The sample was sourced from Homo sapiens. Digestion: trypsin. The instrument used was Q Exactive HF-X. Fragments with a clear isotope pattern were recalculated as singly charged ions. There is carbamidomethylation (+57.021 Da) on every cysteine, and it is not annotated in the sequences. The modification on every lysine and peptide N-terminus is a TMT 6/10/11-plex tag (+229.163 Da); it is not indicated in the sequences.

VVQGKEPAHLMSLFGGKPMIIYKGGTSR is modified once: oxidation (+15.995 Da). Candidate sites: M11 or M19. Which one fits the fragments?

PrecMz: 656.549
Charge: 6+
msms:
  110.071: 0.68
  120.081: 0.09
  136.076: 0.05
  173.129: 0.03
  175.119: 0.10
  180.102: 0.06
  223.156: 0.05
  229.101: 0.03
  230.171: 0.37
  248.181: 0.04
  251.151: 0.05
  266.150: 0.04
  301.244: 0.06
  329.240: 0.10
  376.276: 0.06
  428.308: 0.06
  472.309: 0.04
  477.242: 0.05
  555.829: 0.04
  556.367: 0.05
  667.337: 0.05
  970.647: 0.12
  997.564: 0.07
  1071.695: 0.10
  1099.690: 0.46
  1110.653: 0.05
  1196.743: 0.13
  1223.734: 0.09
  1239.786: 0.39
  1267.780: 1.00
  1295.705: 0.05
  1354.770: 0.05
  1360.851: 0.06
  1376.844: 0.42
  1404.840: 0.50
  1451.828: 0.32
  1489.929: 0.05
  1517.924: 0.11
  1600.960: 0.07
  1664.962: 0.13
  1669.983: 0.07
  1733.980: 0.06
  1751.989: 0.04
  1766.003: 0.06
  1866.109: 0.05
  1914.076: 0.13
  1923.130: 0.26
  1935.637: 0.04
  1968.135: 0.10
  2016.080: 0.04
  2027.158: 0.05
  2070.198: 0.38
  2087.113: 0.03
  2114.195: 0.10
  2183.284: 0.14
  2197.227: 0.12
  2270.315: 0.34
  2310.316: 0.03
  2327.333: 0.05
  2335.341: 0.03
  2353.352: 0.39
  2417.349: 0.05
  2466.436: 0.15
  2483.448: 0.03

The observation of y11 at 1451.828, y15 at 2070.198 and y17 at 2270.315 is consistent with M11 and inconsistent with M19. M11 is the site: VVQGKEPAHLM[Oxidation]SLFGGKPMIIYKGGTSR.

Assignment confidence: 99%
Interpreted peaks: 110.071: imm H | 120.081: imm F | 136.076: imm Y | 175.119: y1 | 223.156: internal HL-CO | 229.101: internal PM | 230.171: whole tag | 251.151: internal HL | 301.244: a1 | 329.240: b1 | 428.308: b2 | 472.309: internal GGK | 477.242: y5 | 555.829: y8++ | 556.367: b3 | 970.647: b5 | 997.564: y7 | 1071.695: a6 | 1099.690: b6 | 1110.653: y8 | 1196.743: b7 | 1223.734: y9 | 1239.786: a8 | 1267.780: b8 | 1354.770: y10 | 1376.844: a9 | 1404.840: b9 | 1451.828: y11 | 1489.929: a10 | 1517.924: b10 | 1600.960: b11-CH4SO | 1664.962: b11 | 1733.980: b12-H2O | 1751.989: b12 | 1866.109: y13 | 1923.130: y14 | 2070.198: y15 | 2183.284: y16 | 2270.315: y17 | 2353.352: y18-CH4SO | 2417.349: y18 | 2466.436: b17-NH3 | 2483.448: b17